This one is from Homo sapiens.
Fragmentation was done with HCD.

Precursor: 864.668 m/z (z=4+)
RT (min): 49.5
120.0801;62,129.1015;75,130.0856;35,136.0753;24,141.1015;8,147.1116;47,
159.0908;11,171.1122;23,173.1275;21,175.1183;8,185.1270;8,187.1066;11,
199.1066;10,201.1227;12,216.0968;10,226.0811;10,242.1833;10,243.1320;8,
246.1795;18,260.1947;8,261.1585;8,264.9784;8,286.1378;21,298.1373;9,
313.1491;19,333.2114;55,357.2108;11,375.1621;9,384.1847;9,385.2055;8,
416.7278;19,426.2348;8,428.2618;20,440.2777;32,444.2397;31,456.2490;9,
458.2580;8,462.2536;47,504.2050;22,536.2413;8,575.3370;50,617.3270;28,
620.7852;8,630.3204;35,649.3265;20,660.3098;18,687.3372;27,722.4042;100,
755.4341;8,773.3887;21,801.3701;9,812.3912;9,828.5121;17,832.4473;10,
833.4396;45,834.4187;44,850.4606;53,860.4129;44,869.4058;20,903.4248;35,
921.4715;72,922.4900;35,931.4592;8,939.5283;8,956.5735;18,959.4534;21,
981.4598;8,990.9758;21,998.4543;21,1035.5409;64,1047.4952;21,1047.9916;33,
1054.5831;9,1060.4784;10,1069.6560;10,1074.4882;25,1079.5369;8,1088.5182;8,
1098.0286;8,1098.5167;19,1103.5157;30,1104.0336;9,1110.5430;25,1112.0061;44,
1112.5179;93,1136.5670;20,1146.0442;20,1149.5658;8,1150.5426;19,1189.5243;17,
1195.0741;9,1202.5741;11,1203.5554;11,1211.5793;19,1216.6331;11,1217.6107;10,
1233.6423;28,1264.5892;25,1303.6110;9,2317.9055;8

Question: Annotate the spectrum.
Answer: 147.1116 y(1) | 246.1795 y(2) | 333.2114 y(3) | 462.2536 y(4) | 575.3370 y(5) | 722.4042 y(6) | 850.4606 y(7) | 1035.5409 y(9) | 1233.6423 y(11) | 617.3270 y(11)(2+) | 1211.5793 y(21)(2+) | 242.1833 b(2) | 428.2618 b(3) | 630.3204 b(5) | 687.3372 b(6) | 834.4187 b(7) | 1149.5658 b(10) | 1264.5892 b(11) | 860.4129 b(15)(2+) | 1047.4952 b(18)(2+) | 1112.0061 b(19)(2+) | 1303.6110 b(23)(2+) | 869.4058 b(23)(3+) | 129.1015 y(1)-18 | 130.0856 y(1)-17 | 444.2397 y(4)-18 | 832.4473 y(7)-18 | 833.4396 y(7)-17 | 416.7278 y(7)-18(2+) | 1216.6331 y(11)-17 | 903.4248 b(8)-18 | 981.4598 b(17)-18(2+) | 1103.5157 b(19)-17(2+) | 171.1122 int. PT-28 | 173.1275 int. SL-28 | 187.1066 int. SV | 199.1066 int. PT | 201.1227 int. SL | 216.0968 int. TN | 243.1320 int. EL | 261.1585 int. FL | 313.1491 int. PTN | 375.1621 int. PYN | 384.1847 int. PTNA | 504.2050 int. PYNE | 120.0801 immonium F | 136.0753 immonium Y | 159.0908 immonium W | 1047.9916 b(18)(2+) M+1

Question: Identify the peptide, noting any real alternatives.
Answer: KLWSN(deam)GFSLDDGELRPYNEPTNAQFLESVK
ID confidence: 0.99
Also possible: none found

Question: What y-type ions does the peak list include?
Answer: y1, y2, y3, y4, y5, y6, y7, y9, y11 and y21.

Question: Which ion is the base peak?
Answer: The annotation at m/z 722.4042 is y(6), which stands for the last 6 residues (FLESVK), charge 1+.

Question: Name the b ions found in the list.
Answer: b2, b3, b5, b6, b7, b10, b11, b15, b18, b19 and b23.